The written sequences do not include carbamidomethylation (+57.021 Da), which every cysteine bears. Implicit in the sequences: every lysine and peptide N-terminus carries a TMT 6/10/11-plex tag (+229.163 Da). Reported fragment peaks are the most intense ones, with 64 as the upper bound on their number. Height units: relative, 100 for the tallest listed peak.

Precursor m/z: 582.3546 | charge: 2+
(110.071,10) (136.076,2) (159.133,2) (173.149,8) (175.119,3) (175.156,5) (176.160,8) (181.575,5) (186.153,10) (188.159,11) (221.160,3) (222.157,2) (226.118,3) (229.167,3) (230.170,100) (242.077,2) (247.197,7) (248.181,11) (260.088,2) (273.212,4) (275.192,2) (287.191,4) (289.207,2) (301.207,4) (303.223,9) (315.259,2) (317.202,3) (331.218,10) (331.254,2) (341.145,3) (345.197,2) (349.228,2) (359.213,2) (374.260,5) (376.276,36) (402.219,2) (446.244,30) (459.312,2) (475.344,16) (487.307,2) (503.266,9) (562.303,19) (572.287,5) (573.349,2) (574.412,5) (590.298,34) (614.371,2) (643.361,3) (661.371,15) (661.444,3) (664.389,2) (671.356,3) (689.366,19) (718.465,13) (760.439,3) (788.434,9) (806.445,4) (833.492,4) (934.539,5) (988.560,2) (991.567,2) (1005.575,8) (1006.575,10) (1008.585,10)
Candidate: TDGSVVK
Reliability: 99%
Next best: none in contention
Mods: only the fixed ones
Formula: C45[13C]8H92N10[15N]2O16
Mass error: -1.4 ppm
Bonds covered: 6 of 6
Source protein: Neurabin-1 (Ppp1r9a, H3BJD6)
Protein positions: 109-115
Labelled peaks:
230.17: tag ion
242.08: int. DGS-H2O
260.09: int. DGS
303.22: a1
331.22: b1
376.28: y1
446.24: b2
475.34: y2
503.27: b3
562.30: a4
572.29: b4-H2O
573.35: parent-H2O^2
574.41: y3
590.30: b4
661.37: a5
661.44: y4
671.36: b5-H2O
689.37: b5
718.47: y5
760.44: a6
788.43: b6
833.49: y6

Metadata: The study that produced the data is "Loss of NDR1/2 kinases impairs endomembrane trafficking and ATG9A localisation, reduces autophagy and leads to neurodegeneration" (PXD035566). The analysed material came from Mus musculus. Conditions of this sample: strain: C57BL/6J background; material: hippocampus; time: postnatal day 20; extract: total proteome (phospho-enrichment flow-through), high-pH reversed-phase fraction; tmt mix: 5 control and 5 Ndr1/2 double knockout hippocampi; fraction: high-pH fraction 4. The digestion used trypsin. The peptide ions were fragmented by HCD; the mass spectrometer was Orbitrap Eclipse.